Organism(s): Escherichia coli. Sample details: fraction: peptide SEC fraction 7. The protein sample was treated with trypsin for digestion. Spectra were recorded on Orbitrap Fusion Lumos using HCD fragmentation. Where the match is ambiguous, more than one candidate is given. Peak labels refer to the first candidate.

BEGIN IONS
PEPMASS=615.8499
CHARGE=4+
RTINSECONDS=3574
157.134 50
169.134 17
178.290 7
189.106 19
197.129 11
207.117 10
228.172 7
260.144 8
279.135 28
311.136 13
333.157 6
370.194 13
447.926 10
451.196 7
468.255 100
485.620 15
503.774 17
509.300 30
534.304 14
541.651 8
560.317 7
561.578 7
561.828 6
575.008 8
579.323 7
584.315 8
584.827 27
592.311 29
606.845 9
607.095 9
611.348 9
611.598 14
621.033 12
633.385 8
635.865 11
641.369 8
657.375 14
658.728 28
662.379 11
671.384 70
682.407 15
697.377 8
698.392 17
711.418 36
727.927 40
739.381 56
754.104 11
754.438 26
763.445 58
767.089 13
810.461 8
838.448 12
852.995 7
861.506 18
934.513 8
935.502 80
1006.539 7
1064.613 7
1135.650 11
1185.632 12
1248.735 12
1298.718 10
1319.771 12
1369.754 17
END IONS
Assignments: [(560.317, "y5"), (697.377, "y6 +H"), (810.461, "y7 +L"), (534.304, "y10 2+ +GTV"), (584.827, "y11 2+ +T"), (641.369, "y12 2+ +L"), (698.392, "y13 2+ +N"), (852.995, "y16 2+ +PVI"), (621.033, "y17 3+ +R"), (658.728, "y18 3+ +L"), (682.407, "y19 3+ +A"), (711.418, "y20 3+ +S"), (754.104, "y21 3+ +Q"), (311.136, "b3-H2O"), (739.381, "b7-NH3"), (370.194, "b7-NH3 2+"), (934.513, "b9-H2O"), (935.502, "b9-NH3"), (468.255, "b9-NH3 2+"), (611.348, "parent-H2O 4+"), (611.598, "parent-NH3 4+"), (169.134, "internal-PV-CO"), (197.129, "internal-PV"), (754.438, "y21 3+ isotope")]
Candidates, best first:
  EAQSALRPVINLTGTVLHTNLGR (confident, 99%)
Modifications: none; Molecular formula: C106H182N34O33; Calculated monoisotopic mass: 2459.3609 Da; Intensity explained: 46%; Backbone bonds with an ion: 13 of 22; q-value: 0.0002; Protein's organism: Escherichia coli; Residues whose order the peaks leave open: E1-A2, P8-I10, G14-V16, T19-R23